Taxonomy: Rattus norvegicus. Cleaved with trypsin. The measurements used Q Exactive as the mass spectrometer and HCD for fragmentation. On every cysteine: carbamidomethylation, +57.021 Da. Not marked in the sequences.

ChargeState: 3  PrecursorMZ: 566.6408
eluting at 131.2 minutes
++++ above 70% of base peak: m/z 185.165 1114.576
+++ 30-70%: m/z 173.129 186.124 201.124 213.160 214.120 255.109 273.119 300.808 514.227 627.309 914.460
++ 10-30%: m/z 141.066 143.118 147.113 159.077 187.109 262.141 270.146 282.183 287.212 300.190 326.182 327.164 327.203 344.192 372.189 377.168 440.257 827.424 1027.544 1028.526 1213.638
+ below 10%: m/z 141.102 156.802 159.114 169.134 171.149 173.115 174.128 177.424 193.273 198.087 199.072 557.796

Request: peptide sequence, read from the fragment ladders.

The precursor at m/z 566.6408, charge 3+, has a neutral mass of 1696.901 Da.

y ladder from the C-terminus, baseline water + proton = 19.018:
y1 147.113: +128.095 = K
y2 262.141: +115.028 = D
y3 377.168: +115.027 = D
y4 514.227: +137.059 = H
y5 627.309: +113.082 = L/I
y7 827.424: +200.115 = possibly L/I + S, or T + V (order not shown)
y8 914.460: +87.036 = S
y9 1027.544: +113.084 = L/I
y10 1114.576: +87.032 = S
y11 1213.638: +99.062 = V
Last y ion to MH+: 484.27 = an unresolved gap

b ladder from the N-terminus, baseline proton = 1.007:
b2 159.077: +158.070 = possibly A + S, or G + T (order not shown)
b3 273.119: +114.042 = N
b4 372.189: +99.070 = V

Given the precursor mass, the b ion at 372.189 and the y ion at 1213.638 break bonds that are 113.09 apart: L/I

Sequence with mass gaps: [158.070 Da]NVLVSLS[200.115 Da]LHDDK. Any L could be I.

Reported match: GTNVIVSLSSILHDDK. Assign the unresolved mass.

GT weighs 158.069, for the gap of 158.070.
SI weighs 200.116, for the gap of 200.115.
The peptide's calculated mass is 1696.900 Da.

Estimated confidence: secure, 99%
Peak identities:
m/z 141.066: b2-H2O
m/z 147.113: y1
m/z 159.077: b2
m/z 159.114: int(VS-CO)
m/z 173.129: int(SL-CO)
m/z 185.165: int(VI-CO)
m/z 186.124: int(NV-CO)
m/z 187.109: int(VS)
m/z 201.124: int(SL)
m/z 213.160: int(VI)
m/z 214.120: int(NV)
m/z 255.109: b3-H2O
m/z 262.141: y2
m/z 273.119: b3
m/z 282.183: int(IVS-H2O)
m/z 300.190: int(IVS)
m/z 327.203: int(NVI)
m/z 344.192: a4
m/z 372.189: b4
m/z 377.168: y3
m/z 514.227: y4
m/z 557.796: y10²⁺
m/z 627.309: y5
m/z 827.424: y7
m/z 914.460: y8
m/z 1027.544: y9
m/z 1114.576: y10
m/z 1213.638: y11